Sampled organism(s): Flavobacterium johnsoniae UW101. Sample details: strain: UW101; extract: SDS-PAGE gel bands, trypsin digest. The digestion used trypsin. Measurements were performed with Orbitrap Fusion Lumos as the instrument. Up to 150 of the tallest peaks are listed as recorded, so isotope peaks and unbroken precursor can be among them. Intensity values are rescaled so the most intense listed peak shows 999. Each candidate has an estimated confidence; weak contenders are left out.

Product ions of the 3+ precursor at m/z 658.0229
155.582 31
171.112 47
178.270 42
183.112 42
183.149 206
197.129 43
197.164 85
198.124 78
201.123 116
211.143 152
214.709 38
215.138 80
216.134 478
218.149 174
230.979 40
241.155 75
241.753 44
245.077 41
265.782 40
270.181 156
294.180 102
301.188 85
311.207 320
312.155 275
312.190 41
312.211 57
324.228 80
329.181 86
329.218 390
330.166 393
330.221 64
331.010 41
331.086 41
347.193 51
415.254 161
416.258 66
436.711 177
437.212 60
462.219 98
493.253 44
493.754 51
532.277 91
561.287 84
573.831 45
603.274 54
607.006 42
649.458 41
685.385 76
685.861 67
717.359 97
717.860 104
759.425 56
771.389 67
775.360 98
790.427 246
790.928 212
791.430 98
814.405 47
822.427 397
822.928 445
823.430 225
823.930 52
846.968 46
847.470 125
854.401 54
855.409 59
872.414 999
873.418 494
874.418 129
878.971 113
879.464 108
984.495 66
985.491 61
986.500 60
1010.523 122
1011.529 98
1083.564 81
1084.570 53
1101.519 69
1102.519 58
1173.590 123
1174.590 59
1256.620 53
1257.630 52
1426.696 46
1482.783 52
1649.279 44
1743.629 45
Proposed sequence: SKLPILM[Oxidation]YHNVVVDEAK
ID confidence: 0.99
Modified residues: oxidation on M7; Molecular formula: C89H146N22O26S; Calculated monoisotopic mass: 1971.0499 Da; Intensity explained: 50%; Source protein: Candidate esterase Carbohydrate esterase family 4 (Fjoh_2522, A5FGW5); Location: 2-18; Precursor neutral mass: 1971.047 Da
Fragment assignments:
ion	m/z
b2	216.134
y14²⁺+i	822.928
y14²⁺	822.427
y3-NH3	330.166
b3	329.218
b3-H2O	311.207
y14-CH4SO²⁺	790.427
y14²⁺+2i	823.430
y14-CH4SO²⁺+i	790.928
y2	218.149
b5²⁺	270.181
y10	1173.590
y9	1010.523
y2-NH3	201.123
y15²⁺	878.971
y12²⁺+i	717.860
y4	462.219
y14-CH4SO²⁺+2i	791.430
y9+i	1011.529
y12²⁺	717.359
y3-H2O	329.181
y5	561.287
LPI internal	324.228
b2-H2O	198.124
PILM[Oxidation]YH internal	771.389
b3+i	330.221
y10+i	1174.590
b3-H2O+i	312.211
y7	759.425
y11-CH4SO	1256.620
y11-CH4SO+i	1257.630
y14²⁺+3i	823.930
y3	347.193
y15-CH4SO²⁺	846.968
b3-NH3	312.190